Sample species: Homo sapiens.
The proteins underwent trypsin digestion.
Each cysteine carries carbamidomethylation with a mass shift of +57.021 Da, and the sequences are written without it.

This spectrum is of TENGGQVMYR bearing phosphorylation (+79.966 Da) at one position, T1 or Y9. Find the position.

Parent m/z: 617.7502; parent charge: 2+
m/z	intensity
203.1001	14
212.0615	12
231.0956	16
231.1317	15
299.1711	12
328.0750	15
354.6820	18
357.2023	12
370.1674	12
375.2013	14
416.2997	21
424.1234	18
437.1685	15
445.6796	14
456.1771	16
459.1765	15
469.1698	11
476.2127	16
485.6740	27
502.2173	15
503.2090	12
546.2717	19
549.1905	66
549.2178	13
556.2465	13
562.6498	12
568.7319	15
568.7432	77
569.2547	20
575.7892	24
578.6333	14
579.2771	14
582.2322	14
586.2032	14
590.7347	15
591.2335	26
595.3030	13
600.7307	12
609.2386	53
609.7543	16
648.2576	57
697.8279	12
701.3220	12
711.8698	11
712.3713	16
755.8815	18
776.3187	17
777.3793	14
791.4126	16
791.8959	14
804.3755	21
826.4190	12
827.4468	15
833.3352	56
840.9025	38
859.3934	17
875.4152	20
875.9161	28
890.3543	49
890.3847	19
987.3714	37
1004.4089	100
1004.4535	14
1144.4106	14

Modified at Y9: TENGGQVMY[Phospho]R. A modification at Y9 accounts for y3 at 549.1905, y4 at 648.2576 and y8 at 1004.4089, whereas one at T1 does not.

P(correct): 0.99
Ion assignments:
* 203.1001 = a2
* 231.0956 = b2
* 437.1685 = y7-NH3++
* 445.6796 = y7++
* 459.1765 = b5
* 549.1905 = y3
* 609.2386 = precursor-NH3++
* 648.2576 = y4
* 776.3187 = y5
* 833.3352 = y6
* 890.3543 = y7
* 987.3714 = y8-NH3
* 1004.4089 = y8